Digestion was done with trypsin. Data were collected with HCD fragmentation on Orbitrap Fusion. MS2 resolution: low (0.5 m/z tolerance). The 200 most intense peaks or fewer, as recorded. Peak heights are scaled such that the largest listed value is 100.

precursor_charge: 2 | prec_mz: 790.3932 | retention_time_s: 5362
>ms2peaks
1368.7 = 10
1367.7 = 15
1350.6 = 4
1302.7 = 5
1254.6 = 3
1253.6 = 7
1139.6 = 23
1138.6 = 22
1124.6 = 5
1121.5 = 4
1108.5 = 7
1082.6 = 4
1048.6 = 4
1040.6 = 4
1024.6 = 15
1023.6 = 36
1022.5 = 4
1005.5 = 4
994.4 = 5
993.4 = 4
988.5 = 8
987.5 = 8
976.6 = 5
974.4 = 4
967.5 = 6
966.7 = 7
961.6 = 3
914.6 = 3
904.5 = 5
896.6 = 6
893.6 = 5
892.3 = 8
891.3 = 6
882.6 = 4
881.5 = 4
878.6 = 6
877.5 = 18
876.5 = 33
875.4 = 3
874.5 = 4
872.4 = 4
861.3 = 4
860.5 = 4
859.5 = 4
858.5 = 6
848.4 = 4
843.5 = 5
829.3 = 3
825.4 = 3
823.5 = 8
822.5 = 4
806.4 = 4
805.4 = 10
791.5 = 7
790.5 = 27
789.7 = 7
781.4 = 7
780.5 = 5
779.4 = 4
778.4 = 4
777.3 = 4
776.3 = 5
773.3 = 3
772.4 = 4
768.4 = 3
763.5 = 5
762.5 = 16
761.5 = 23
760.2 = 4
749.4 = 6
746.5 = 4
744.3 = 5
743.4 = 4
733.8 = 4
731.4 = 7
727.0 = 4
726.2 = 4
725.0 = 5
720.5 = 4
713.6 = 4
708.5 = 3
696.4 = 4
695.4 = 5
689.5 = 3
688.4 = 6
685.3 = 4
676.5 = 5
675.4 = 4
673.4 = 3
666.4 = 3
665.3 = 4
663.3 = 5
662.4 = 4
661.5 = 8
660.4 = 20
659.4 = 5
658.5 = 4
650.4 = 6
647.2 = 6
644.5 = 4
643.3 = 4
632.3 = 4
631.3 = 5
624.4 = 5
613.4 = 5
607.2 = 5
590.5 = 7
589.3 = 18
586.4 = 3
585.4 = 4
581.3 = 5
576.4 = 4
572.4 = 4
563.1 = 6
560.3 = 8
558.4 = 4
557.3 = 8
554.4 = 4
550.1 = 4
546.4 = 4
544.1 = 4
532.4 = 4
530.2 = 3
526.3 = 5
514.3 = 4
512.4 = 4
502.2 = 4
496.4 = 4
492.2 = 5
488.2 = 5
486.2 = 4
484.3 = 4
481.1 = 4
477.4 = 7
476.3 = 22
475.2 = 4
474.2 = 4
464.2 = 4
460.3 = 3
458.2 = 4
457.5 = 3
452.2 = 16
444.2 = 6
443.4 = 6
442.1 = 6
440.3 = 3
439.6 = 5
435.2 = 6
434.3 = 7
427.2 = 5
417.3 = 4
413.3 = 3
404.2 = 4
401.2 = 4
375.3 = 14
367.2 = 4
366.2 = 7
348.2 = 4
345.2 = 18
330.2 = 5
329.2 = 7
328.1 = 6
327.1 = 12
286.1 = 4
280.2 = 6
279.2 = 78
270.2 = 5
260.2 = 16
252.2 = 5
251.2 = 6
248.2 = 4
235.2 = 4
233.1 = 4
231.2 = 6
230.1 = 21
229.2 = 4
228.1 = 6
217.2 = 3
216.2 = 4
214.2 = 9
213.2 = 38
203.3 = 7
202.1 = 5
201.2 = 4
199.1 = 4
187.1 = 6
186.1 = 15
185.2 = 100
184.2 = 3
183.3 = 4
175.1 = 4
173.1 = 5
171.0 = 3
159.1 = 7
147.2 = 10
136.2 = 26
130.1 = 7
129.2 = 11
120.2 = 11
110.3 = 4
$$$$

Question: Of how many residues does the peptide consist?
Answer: The peptide is 14 residues long.

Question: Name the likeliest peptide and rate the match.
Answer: IVNDDFDTALTDLK [0.99]

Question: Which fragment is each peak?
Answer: 120.2 -> immonium F | 129.2 -> y1-H2O | 147.2 -> y1 | 185.2 -> a2 | 213.2 -> b2 | 260.2 -> y2 | 327.1 -> b3 | 375.3 -> y3 | 458.2 -> y4-H2O | 476.3 -> y4 | 477.4 -> y4 iso1 | 557.3 -> b5 | 558.4 -> b5 iso1 | 572.4 -> y5-NH3 | 589.3 -> y5 | 590.5 -> y5 iso1 | 660.4 -> y6 | 661.5 -> y6 iso1 | 761.5 -> y7 | 858.5 -> y8-H2O | 876.5 -> y8 | 877.5 -> y8 iso1 | 1023.6 -> y9 | 1024.6 -> y9 iso1 | 1138.6 -> y10 | 1253.6 -> y11 | 1254.6 -> y11 iso1 | 1302.7 -> b12-H2O | 1350.6 -> y12-NH3 | 1367.7 -> y12 | 1368.7 -> y12 iso1

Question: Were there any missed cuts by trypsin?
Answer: Count: 0.

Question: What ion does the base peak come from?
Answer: The peak at m/z 185.2 is assigned to a2, which represents the first 2 residues (IV), charge 1+, minus CO.